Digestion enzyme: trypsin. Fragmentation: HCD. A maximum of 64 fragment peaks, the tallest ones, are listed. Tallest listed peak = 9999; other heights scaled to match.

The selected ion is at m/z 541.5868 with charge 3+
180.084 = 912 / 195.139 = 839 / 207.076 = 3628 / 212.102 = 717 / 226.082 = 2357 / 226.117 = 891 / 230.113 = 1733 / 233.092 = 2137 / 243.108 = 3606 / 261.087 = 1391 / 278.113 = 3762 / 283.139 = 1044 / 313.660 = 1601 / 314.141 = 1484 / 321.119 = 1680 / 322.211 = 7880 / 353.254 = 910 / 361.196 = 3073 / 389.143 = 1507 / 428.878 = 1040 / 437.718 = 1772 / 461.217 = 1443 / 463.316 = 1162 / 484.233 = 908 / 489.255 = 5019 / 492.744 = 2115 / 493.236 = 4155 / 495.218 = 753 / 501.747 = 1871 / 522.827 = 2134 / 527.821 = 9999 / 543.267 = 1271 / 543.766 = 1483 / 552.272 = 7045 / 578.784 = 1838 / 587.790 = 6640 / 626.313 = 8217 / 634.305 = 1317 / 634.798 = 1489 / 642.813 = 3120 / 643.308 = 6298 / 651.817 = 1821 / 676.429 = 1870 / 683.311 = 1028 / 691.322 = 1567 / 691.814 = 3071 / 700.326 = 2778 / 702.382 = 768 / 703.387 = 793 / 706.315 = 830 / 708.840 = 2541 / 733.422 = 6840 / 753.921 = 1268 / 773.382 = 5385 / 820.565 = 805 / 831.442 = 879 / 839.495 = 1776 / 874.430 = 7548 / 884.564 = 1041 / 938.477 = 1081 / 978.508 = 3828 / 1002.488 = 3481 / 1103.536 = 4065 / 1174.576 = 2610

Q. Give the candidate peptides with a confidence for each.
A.
* (+43.01)-YNQATQTFHQWR | 99%

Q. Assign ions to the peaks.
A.
y4	626.313
y6	874.430
y8++	552.272
y9++	587.790
y10-NH3++	643.308
y5	773.382
y3	489.255
y7-NH3++	493.236
y8	1103.536
b1	207.076
internal NQ	243.108
y7	1002.488
y10-H2O++	642.813
y2	361.196
y11-NH3++	700.326
y9	1174.576
y11++	708.840
y7-H2O++	492.744
y7++	501.747
y9-H2O++	578.784
y10++	651.817
y6++	437.718
internal TQ	230.113
b2	321.119
y4++	313.660
y8-H2O++ M+1	543.766
y8-H2O++	543.267
internal TQ-H2O	212.102

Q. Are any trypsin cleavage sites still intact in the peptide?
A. The peptide contains none.